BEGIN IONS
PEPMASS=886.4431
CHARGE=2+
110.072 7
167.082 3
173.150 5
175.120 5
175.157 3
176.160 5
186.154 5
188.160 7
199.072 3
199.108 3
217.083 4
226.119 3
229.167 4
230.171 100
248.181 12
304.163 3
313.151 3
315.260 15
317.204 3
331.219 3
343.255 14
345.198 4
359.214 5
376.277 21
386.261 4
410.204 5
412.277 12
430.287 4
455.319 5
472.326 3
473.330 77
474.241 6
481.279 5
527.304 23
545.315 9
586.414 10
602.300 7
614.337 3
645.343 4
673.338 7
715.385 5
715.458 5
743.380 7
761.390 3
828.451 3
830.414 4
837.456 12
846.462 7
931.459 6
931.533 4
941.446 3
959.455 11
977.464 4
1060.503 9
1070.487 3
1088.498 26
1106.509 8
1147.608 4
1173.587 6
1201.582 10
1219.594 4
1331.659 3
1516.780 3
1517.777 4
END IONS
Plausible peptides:
* [+229.1629]-ISDS[+79.9663]ESEELPK[+229.1629] | 65%
* [+229.1629]-IS[+79.9663]DSESEELPK[+229.1629] | 20%
* [+229.1629]-ISDSES[+79.9663]EELPK[+229.1629] | 15%
Same sequence; the site is what is uncertain.
Protein's organism: Mus musculus; Neutral mass: 1770.872 Da
Assigned peaks for the first candidate:
199.072: ES-H2O internal
217.083: ES internal
230.171: whole tag
315.260: a(1)
343.255: b(1)
376.277: y(1)
412.277: b(2)-H2O
430.287: b(2)
455.319: y(2)-H2O
473.330: y(2)
527.304: b(3)-H2O
545.315: b(3)
586.414: y(3)
614.337: b(4)-H3PO4
715.458: y(4)
743.380: b(5)-H3PO4
830.414: b(6)-H3PO4
837.456: precursor-H3PO4++
931.533: y(6)
959.455: b(7)-H3PO4
1088.498: b(8)-H3PO4
1201.582: b(9)-H3PO4
1331.659: y(10)-H3PO4

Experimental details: The biological source of the sample is Mus musculus.